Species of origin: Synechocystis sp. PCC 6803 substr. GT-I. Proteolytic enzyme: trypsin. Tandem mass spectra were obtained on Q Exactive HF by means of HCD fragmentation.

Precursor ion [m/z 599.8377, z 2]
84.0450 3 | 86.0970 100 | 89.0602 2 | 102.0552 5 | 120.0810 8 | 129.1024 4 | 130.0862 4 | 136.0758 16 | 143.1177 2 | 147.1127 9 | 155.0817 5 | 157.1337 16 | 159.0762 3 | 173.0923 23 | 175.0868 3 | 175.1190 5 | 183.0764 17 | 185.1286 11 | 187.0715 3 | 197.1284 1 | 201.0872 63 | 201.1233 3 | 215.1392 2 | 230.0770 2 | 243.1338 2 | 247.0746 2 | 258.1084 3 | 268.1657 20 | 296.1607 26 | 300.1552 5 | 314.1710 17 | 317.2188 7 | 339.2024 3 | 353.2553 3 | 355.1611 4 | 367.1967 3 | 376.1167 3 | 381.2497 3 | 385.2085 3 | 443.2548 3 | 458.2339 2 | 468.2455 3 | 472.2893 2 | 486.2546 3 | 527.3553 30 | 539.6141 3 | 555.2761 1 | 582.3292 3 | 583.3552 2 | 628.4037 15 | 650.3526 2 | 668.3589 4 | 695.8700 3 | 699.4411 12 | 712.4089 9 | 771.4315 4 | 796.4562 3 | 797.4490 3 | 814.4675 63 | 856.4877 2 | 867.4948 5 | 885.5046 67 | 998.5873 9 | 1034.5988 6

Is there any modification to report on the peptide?
Yes. Present: deamidation on N5.

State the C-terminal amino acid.
Lysine [K].

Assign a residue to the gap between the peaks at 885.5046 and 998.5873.
The spacing comes out at 113.0827. That corresponds to leucine or isoleucine (L/I), residue mass 113.0841.

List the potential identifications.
{"EAIAN[Deamidated]ATPLGIK": "very strong, 99%"}

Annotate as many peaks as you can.
L/I immonium	86.0970
y9	885.5046
y8	814.4675
b2	201.0872
y5	527.3553
b3-H2O	296.1607
a2	173.0923
int(PLG)	268.1657
b3	314.1710
b2-H2O	183.0764
int(AI-CO)	157.1337
y6	628.4037
y7	699.4411
int(AI)	185.1286
y10	998.5873
y1	147.1127
y3	317.2188
y9-H2O	867.4948
int(IAN[Deamidated])	300.1552
a1	102.0552
y1-H2O	129.1024
y1-NH3	130.0862
y8-H2O	796.4562
int(AN[Deamidated])	187.0715
int(PLGI)	381.2497
E-H2O immonium	84.0450
int(AN[Deamidated]-CO)	159.0762
b4-H2O	367.1967
int(AN[Deamidated]A)	258.1084
y9++	443.2548
b4	385.2085